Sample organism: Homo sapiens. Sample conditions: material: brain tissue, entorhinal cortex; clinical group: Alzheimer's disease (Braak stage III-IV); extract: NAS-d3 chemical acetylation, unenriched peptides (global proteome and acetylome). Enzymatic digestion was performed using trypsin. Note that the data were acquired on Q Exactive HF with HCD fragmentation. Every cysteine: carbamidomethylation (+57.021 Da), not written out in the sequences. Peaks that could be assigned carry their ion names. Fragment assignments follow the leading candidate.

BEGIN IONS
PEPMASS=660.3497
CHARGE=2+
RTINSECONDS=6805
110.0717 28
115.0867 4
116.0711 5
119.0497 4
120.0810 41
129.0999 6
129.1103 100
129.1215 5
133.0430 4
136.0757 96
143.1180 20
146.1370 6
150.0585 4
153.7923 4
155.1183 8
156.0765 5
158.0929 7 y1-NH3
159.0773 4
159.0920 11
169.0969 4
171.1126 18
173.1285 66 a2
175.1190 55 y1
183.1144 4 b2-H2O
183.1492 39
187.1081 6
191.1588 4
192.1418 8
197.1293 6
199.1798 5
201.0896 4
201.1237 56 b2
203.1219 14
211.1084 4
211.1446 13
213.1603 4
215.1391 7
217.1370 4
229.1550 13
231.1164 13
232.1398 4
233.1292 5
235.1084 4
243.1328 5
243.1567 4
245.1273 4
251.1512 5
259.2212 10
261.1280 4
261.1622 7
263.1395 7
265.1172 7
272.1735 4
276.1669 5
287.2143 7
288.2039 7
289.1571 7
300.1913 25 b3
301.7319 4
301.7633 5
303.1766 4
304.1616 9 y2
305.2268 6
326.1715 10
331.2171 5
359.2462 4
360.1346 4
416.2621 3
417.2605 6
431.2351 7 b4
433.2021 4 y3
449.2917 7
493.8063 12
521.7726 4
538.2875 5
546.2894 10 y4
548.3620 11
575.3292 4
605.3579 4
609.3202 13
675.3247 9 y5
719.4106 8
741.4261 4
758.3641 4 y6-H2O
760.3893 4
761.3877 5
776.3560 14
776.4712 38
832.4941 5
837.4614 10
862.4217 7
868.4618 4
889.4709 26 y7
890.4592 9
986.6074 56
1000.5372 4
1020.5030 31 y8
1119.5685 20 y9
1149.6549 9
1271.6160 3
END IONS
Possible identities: {"SIVMLTELEER": "confident"}
Modified residues: none; Formula: C56H98N14O20S; Mass error: +3.5 ppm; Matched intensity: 27%; Bond coverage: 8 of 10; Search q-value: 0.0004; Protein: Receptor-type tyrosine-protein phosphatase alpha (PTPRA, P18433); Measured neutral mass: 1318.685 Da; Residues the ladder does not order: S1-I2, L5-T6